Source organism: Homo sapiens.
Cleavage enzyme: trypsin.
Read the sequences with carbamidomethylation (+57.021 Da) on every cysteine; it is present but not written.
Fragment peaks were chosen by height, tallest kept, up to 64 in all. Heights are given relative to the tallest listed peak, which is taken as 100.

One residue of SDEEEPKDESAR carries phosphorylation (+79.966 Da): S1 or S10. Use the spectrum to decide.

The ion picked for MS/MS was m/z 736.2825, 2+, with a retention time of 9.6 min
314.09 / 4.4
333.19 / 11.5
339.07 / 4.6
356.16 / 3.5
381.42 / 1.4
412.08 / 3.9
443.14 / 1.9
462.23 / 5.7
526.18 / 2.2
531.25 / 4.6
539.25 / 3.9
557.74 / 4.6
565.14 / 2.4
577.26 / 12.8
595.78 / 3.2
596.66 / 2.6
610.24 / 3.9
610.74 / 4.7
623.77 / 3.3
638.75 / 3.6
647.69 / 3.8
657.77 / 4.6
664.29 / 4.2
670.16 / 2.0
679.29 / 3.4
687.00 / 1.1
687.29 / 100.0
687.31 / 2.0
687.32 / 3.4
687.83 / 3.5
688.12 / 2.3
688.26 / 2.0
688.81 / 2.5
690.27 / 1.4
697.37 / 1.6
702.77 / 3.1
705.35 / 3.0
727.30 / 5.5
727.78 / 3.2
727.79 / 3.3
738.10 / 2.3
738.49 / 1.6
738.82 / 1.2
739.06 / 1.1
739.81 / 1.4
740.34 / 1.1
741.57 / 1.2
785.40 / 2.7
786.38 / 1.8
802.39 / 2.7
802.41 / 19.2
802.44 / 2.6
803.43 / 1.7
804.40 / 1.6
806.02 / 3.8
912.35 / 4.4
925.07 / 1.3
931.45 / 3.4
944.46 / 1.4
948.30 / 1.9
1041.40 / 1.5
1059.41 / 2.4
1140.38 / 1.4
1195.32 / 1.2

The modification must be on S1, not on S10, to fit y3 at 333.19, y5 at 577.26 and y7 at 802.41. Modified at S1: S(+79.97)DEEEPKDESAR.

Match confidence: high, 99%
Explained peaks: b3-H3PO4 (314.09), y3 (333.19), b3 (412.08), b4-H3PO4 (443.14), y4 (462.23), y5 (577.26), b5 (670.16), p-H3PO4^2 (687.29), y6 (705.35), y7 (802.41), b8-H3PO4 (912.35), y8 (931.45), b9-H3PO4 (1041.40)